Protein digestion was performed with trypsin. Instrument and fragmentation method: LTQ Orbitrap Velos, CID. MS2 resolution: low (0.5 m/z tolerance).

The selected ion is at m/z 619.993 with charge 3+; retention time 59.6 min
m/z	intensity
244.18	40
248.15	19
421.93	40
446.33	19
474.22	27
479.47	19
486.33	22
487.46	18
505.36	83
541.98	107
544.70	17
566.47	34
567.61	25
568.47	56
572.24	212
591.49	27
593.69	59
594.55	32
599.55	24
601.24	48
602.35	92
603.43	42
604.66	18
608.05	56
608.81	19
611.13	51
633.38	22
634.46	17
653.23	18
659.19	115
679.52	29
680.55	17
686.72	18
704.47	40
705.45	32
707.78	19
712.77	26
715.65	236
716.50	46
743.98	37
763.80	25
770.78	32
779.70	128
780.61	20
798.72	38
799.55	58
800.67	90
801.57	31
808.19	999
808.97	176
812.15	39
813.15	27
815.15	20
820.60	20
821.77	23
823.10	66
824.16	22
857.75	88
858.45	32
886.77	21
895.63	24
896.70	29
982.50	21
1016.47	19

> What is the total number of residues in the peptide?
The peptide has 17 residues.

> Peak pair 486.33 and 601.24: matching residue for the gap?
It works out to 114.91, which fits aspartate (D) (residue mass 115.03).

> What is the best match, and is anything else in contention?
SGVGQIEVMDLKDLEPK (99%)

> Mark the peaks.
- y4, 486.33
- y5, 601.24
- y11^2+, 659.19
- y12^2+, 715.65
- y13^2+, 779.70
- y15^2+, 857.75
- y15^3+, 572.24
- b6, 541.98
- b10, 1016.47
- y14^2+ or b15^2+, 808.19

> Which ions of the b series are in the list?
b6 and b10.

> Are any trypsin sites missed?
1 missed, following K12.